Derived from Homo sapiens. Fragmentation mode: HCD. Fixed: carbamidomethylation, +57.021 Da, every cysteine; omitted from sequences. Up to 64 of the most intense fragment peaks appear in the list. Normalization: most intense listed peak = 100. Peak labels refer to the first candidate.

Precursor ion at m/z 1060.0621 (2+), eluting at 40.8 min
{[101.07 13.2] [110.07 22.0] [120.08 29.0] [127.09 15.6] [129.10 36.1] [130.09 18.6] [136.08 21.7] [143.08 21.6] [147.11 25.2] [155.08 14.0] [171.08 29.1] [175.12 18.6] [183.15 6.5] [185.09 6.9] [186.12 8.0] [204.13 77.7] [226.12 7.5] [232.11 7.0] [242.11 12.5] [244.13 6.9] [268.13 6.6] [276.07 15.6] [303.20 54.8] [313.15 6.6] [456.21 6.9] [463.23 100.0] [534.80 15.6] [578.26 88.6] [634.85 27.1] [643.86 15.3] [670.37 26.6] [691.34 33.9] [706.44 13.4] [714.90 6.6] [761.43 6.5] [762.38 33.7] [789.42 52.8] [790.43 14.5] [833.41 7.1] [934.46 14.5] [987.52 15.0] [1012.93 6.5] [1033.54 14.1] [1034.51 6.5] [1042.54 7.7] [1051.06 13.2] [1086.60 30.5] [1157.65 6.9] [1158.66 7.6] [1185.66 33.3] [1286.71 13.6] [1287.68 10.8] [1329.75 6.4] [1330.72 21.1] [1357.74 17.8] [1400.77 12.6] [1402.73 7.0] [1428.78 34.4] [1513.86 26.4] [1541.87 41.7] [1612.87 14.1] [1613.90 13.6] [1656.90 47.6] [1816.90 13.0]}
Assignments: 147.11 [y1 +K]; 204.13 [y2 +G]; 303.20 [y3 +V]; 463.23 [y4 +C]; 578.26 [y5 +N(+0.98)]; 691.34 [y6 +L]; 762.38 [y7 +A]; 833.41 [y8 +A]; 934.46 [y9 +T]; 1033.54 [y10 +V]; 1330.72 [y13 +PTV]; 789.42 [b7]; 987.52 [b9 +PT]; 1086.60 [b10 +V]; 1185.66 [b11 +V]; 1286.71 [b12 +T]; 643.86 [b12 2+]; 1357.74 [b13 +A]; 1428.78 [b14 +A]; 714.90 [b14 2+]; 1541.87 [b15 +L]; 1656.90 [b16 +N(+0.98)]; 1816.90 [b17 +C]; 129.10 [y1-H2O]; 130.09 [y1-NH3]; 186.12 [y2-H2O]; 534.80 [b10-H2O 2+]; 634.85 [b12-H2O 2+]; 670.37 [b13-H2O 2+]; 761.43 [a7]; 1329.75 [a13]; 1513.86 [a15]; 1051.06 [prec-H2O 2+]; 143.08 [AA internal]; 226.12 [TAA-H2O internal]; 244.13 [TAA internal]; 276.07 [N(+0.98)C internal]; 120.08 [imm(F)]
ID: RVLGFSEPTVVTAALN(+0.98)CVGK
Confidence: 0.99
Calculated monoisotopic mass: 2118.1143 Da
Source protein: U4/U6 small nuclear ribonucleoprotein Prp3 (PRPF3, O43395)
Precursor neutral mass: 2118.110 Da